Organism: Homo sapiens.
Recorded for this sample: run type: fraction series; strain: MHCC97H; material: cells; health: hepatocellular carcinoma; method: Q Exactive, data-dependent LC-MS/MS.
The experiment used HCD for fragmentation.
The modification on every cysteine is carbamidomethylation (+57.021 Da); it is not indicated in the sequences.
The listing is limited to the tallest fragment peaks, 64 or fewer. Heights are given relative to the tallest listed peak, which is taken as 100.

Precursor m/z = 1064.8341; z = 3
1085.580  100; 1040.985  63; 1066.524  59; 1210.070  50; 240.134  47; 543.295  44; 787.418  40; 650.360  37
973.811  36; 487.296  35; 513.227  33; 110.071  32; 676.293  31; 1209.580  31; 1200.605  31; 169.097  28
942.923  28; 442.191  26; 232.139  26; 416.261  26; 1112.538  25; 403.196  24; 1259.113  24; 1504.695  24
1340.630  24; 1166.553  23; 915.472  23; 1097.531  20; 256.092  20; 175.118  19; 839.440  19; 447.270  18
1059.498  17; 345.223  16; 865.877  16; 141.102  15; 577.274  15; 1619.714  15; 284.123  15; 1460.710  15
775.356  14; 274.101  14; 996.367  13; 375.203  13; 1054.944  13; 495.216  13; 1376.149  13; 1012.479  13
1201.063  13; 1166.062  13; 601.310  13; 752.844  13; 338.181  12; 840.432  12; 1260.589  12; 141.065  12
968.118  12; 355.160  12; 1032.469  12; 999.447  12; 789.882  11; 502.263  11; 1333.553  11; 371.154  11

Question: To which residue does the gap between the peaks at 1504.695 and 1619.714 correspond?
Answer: Peak-to-peak difference 115.019; matches aspartate (D), residue mass 115.027.

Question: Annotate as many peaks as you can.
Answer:
1085.580,y10
1040.985,y19 2+
240.134,internal-PAA
543.295,y10 2+
787.418,y7
650.360,y6
487.296,y5
513.227,b6
110.071,immonium H
676.293,b7
1209.580,b12
1200.605,y11
169.097,internal-PA
942.923,y17 2+
442.191,b5
232.139,y2
416.261,y4
1112.538,b11
403.196,internal-PAAY
1259.113,y23 2+
1504.695,y14
1340.630,y24 2+
915.472,y8
1097.531,y20 2+
256.092,b3-H2O
175.118,y1
447.270,internal-HLPV
345.223,y3
865.877,y16-NH3 2+
141.102,internal-PA-CO
577.274,internal-PVHQD
1619.714,y15
284.123,internal-DPA
775.356,b8
274.101,b3
495.216,b6-H2O
1376.149,y25 2+
1201.063,y22-NH3 2+
1166.062,y21 2+
752.844,y14 2+
338.181,internal-SHL
141.065,b2-H2O
355.160,internal-DPAA
1032.469,y19-NH3 2+
999.447,b10
502.263,internal-PAAYV
371.154,b4

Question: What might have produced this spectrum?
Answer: ASDPAAYVSHLPVHQDGSCN[Deamidated]GLQHYAALGR
Estimated confidence: firm, 99%

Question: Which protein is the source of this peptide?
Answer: DNA-directed RNA polymerase, mitochondrial (POLRMT, O00411), residues 907 to 936.